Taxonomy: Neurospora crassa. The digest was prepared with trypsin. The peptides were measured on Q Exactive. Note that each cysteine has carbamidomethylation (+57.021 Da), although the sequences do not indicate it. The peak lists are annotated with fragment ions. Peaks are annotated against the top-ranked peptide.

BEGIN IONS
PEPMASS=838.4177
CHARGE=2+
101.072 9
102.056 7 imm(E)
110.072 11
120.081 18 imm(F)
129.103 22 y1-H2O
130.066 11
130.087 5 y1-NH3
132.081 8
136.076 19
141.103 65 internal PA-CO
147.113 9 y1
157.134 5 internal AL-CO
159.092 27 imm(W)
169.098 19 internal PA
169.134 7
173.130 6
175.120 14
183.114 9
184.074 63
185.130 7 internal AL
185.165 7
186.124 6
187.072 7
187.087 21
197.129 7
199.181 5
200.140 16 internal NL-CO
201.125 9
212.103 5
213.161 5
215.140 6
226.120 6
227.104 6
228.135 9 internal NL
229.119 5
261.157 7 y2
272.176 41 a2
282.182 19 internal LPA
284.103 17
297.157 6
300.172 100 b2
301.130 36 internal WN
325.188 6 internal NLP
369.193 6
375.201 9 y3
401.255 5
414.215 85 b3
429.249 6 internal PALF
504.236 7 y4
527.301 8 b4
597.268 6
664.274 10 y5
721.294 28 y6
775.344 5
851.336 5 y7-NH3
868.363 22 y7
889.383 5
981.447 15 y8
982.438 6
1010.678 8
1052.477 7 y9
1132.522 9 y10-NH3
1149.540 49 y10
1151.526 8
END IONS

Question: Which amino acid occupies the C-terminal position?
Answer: The residue is lysine (K).

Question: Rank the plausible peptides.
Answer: LWNLPALFGCENNK
Estimated probability: 0.99

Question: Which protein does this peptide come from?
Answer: Pyruvate dehydrogenase E1 component subunit alpha (ace-2, Q7RYJ2), residues 237 to 250.

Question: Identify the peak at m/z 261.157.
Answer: m/z 261.157 is assigned as y2, that is, the last 2 residues (NK), charge 1+.